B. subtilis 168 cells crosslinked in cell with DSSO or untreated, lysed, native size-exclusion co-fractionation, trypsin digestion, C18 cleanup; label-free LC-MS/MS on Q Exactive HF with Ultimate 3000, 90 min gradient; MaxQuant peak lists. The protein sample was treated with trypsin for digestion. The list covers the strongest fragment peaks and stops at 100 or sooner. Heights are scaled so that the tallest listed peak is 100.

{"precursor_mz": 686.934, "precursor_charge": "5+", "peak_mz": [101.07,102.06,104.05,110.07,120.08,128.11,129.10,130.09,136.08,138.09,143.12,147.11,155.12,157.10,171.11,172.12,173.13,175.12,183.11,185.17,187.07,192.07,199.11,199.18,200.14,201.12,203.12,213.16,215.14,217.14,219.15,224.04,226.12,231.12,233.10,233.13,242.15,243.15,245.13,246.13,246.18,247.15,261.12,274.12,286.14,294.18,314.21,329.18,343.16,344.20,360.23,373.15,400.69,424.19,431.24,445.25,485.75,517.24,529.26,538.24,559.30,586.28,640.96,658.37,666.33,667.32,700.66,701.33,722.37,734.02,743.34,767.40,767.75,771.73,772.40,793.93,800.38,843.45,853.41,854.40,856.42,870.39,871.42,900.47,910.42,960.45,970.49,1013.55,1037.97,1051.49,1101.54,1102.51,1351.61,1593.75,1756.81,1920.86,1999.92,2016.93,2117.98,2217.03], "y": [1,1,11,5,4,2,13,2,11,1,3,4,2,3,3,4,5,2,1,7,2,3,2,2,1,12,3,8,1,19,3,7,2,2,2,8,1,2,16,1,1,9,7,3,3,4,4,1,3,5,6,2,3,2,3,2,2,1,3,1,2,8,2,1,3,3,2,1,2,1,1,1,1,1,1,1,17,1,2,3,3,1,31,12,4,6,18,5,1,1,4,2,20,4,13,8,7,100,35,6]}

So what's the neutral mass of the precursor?
Neutral mass: 3429.634 Da; formula: (m/z − 1.00728) × 5.

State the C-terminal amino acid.
Lysine (K).

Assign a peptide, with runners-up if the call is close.
1. KAEEAGVDAVMLVTPYYNKPSQEGMYQHFK: confident, 99%

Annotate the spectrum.
2016.93 = y(16)+; 2117.98 = y(17)+; 871.42 = b(9)+; 1351.61 = y(11)+; 217.14 = ML-CO internal; 970.49 = b(10)+; 800.38 = b(8)+; 245.13 = ML internal; 1756.81 = y(14)+; 129.10 = y(1)-H2O+; 201.12 = VT internal; 136.08 = Imm-Y; 104.05 = Imm-M; 213.16 = LV internal; 586.28 = b(6)+; 233.13 = PY-CO internal; 1999.92 = y(16)-NH3+; 185.17 = LV-CO internal; 261.12 = PY internal; 2217.03 = y(18)+; 960.45 = y(15)++; 173.13 = VT-CO internal; 110.07 = Imm-H; 344.20 = VML internal; 910.42 = y(7)+; 1101.54 = b(11)+; 120.08 = Imm-F; 314.21 = LVT internal; 147.11 = y(1)+; 294.18 = y(2)+; 1593.75 = y(13)+; 529.26 = b(5)+; 171.11 = AV internal; 400.69 = b(8)++; 431.24 = y(3)+; 143.12 = AV-CO internal; 157.10 = GV internal; 203.12 = VM-CO internal; 343.16 = AGVD internal; 666.33 = PYYNK internal; 854.40 = b(9)-NH3+; 286.14 = VDA internal; 445.25 = MLVT internal; 231.12 = VM internal; 722.37 = y(5)+; 559.30 = y(4)+; 130.09 = y(1)-NH3+; 424.19 = PYY internal; 187.07 = DA internal; 485.75 = b(10)++; 243.15 = NK internal; 853.41 = y(6)+; 199.11 = TP internal; 200.14 = b(2)+; 102.06 = Imm-E; 870.39 = y(14)-NH3++; 101.07 = Imm-Q; 183.11 = b(2)-NH3+; 329.18 = b(3)+

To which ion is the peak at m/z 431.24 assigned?
At m/z 431.24: y(3)+, corresponding to the last 3 residues (HFK), charge 1+.